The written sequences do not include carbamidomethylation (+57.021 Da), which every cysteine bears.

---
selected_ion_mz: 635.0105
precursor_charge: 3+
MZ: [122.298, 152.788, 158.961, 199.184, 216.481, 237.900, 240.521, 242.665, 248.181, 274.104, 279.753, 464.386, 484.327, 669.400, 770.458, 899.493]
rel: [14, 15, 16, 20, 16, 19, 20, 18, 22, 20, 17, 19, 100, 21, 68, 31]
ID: DGTLLLYDLETGQPVLR
Conf.: 0.90
Other possibilities: nothing close
Molecular formula: C85H139N21O28
Share of listed intensity explained: 59%
Backbone bonds with an ion: 5 of 16
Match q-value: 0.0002
Residues the ladder does not order: D1-T3, L4-L9, G12-Q13, P14-R17
Annotated peaks:
mz,ion
484.327,y4
242.665,y4(2+)
669.400,y6
770.458,y7
899.493,y8
274.104,b3

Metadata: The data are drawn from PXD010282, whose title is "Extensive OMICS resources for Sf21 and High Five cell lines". The study covers Spodoptera frugiperda and Trichoplusia ni. Recorded for this sample: strain: High Five; material: cells; extract: tryptic peptides, high pH reversed-phase prefractionated; method: MaxQuant Andromeda peak list, HCD FTMS. Proteins were proteolysed with trypsin. The software merged each recognised isotope cluster into one peak at charge 1.